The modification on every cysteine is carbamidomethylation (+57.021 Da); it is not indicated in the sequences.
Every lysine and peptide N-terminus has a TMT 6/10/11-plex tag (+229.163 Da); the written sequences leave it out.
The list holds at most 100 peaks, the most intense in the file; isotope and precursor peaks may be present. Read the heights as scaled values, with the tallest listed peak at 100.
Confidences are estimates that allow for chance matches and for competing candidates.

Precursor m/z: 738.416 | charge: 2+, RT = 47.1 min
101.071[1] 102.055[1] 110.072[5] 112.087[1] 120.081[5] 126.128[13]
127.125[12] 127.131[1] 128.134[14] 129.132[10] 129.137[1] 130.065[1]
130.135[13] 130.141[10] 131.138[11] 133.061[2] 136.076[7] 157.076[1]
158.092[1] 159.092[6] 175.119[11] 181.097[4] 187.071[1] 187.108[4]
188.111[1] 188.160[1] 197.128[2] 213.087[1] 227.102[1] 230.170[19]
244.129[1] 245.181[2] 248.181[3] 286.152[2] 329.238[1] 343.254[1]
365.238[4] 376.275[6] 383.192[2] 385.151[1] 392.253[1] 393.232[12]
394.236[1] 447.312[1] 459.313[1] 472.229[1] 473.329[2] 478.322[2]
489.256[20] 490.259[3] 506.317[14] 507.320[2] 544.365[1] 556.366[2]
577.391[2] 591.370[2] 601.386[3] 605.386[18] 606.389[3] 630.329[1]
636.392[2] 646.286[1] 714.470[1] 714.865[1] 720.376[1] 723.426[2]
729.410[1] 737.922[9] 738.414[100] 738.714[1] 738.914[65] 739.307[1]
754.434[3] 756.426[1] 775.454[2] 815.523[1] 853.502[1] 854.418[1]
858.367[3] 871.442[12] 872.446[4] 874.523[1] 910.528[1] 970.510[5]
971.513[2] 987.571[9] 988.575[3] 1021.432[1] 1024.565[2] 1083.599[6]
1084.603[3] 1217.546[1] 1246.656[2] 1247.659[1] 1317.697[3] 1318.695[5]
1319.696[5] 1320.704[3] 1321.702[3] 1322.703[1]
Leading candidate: YIVPLGDWQR
Chance of being right: 0.99
PTMs: only the fixed ones
Chemical formula: C67[13C]4H107N16[15N]O17
From protein: Aspartate--tRNA(Asp/Asn) ligase (aspS, A0A6P1ZJT6)
Protein positions: 20-29
Protein's organism: Oceanidesulfovibrio marinus
Order taken from the database: P4-L5, G6-D7, W8-Q9
Assigned peaks: 175.119 is y1 +R, 489.256 is y3 +WQ, 871.442 is y7, 970.510 is y8 +V, 1083.599 is y9 +I, 393.232 is b1 +Y, 506.317 is b2 +I, 605.386 is b3 +V, 815.523 is b5 +PL, 987.571 is b7 +GD, 158.092 is y1-NH3, 286.152 is y2-NH3, 472.229 is y3-NH3, 854.418 is y7-NH3, 365.238 is a1, 478.322 is a2, 577.391 is a3, 729.410 is precursor-H2O 2+, 738.414 is precursor 2+, 197.128 is VP internal, 383.192 is PLGD internal, 101.071 is imm Q, 112.087 is imm R-NH3, 136.076 is imm Y, 159.092 is imm W, 230.170 is whole tag, 126.128 is tag reporter, 127.125 is tag reporter, 127.131 is tag reporter, 128.134 is tag reporter, 129.132 is tag reporter, 129.137 is tag reporter, 130.135 is tag reporter, 130.141 is tag reporter, 131.138 is tag reporter, 394.236 is b1 13C, 490.259 is y3 13C, 507.320 is b2 13C, 606.389 is b3 13C, 738.914 is precursor 2+ 13C, 872.446 is y7 13C, 971.513 is y8 13C, 988.575 is b7 13C, 1084.603 is y9 13C

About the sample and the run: The biological material was derived from Oceanidesulfovibrio marinus. Conditions of this sample: run type: fraction series; strain: CS1; material: cells. Protease for the digest: trypsin. Instrument and fragmentation method: Q Exactive Plus, HCD.